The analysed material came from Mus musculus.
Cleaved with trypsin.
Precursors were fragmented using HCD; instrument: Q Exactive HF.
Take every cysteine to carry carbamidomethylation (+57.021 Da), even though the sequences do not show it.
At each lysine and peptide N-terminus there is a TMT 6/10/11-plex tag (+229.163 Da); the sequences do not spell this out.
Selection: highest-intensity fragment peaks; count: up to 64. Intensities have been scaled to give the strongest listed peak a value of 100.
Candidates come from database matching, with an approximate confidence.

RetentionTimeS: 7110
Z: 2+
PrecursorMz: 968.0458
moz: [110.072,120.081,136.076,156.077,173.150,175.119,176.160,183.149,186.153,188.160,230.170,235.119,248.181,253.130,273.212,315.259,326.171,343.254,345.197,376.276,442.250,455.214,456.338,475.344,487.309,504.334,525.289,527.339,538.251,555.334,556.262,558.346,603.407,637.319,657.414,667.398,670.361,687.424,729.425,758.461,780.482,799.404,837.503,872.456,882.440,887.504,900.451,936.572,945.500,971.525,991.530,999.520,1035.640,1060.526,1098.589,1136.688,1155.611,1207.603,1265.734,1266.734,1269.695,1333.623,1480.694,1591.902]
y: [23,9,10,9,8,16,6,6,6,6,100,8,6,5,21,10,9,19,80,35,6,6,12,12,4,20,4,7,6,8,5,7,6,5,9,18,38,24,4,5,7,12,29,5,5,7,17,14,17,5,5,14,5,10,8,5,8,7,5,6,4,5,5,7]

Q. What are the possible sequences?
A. DPLN[+0.9840]ETVVGLYQK [99%]

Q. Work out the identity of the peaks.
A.
ion	m/z
intact tag	230.170
b1+	345.197
b4+	670.361
y1+	376.276
y5+	837.503
y2+	504.334
y3+	667.398
b6+	900.451
b7+	999.520
y6+	936.572
b5+	799.404
Imm-Y	136.076
int. PLN[+0.9840]	326.171
b3+	555.334
b9+	1155.611
b8+	1098.589
y4+	780.482
a3+	527.339
y9+ M+1	1266.734
int. PLN[+0.9840]E	455.214
b2+	442.250
y9+	1265.734
b6-H2O+	882.440
y7+	1035.640
a6+	872.456
int. PLN[+0.9840]ET	556.262
y8+	1136.688
a7+	971.525
y2-NH3+	487.309

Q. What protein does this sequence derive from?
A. Myosin-2 (Myh2, G3UW82), residues 602 to 614 (other genes whose proteins hold it: 6).